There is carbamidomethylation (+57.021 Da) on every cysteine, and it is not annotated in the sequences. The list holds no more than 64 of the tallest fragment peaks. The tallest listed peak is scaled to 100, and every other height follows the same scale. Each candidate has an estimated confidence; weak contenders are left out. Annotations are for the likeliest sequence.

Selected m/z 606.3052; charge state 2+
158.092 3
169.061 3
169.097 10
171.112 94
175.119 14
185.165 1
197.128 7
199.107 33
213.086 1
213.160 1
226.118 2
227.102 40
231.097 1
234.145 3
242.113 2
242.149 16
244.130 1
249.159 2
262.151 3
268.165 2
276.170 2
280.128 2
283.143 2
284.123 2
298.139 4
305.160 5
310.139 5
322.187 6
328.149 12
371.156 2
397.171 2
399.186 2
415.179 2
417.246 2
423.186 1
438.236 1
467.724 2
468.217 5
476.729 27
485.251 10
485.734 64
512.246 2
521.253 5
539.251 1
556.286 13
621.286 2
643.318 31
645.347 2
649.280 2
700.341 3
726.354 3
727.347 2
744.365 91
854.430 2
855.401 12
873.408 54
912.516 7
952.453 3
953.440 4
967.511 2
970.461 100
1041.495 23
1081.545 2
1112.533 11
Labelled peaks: y1 +R (175.119); y2 +F (322.187); y3 +Y (485.251); y4 +A (556.286); y5 +S (643.318); y6 +T (744.365); y7 +E (873.408); y8 +P (970.461); y8(2+) (485.734); y9 +A (1041.495); y9(2+) (521.253); y10 +A (1112.533); b2 +VA (171.112); b3 +A (242.149); y1-17 (158.092); y2-17 (305.160); y6-18 (726.354); y7-18 (855.401); y8-18 (952.453); y8-17 (953.440); y8-18(2+) (476.729); y9-18(2+) (512.246); AP internal (169.097); PE-28 internal (199.107); ET-18 internal (213.086); PE internal (227.102); ET internal (231.097); APE-18 internal (280.128); APE internal (298.139); PET-18 internal (310.139); PET internal (328.149); APET internal (399.186); PETS internal (415.179); TSAY internal (423.186); PETSAY internal (649.280)
Candidates:
* VAAPETSAYFR 99%
PTMs: none | Error: -2.0 ppm | Explained intensity: 91% | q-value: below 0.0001 | Source protein: Pyridine nucleotide-disulfide oxidoreductase family protein (SPO3737, Q5LM27) | Observed mass: 1210.596 Da | Residues the ladder does not order: none

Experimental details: The study covers Alteromonas macleodii and Ruegeria pomeroyi DSS-3. Sample details: strain: DSS-3; material: cells; medium: acetate. The protease here was trypsin. Acquired on Orbitrap Fusion.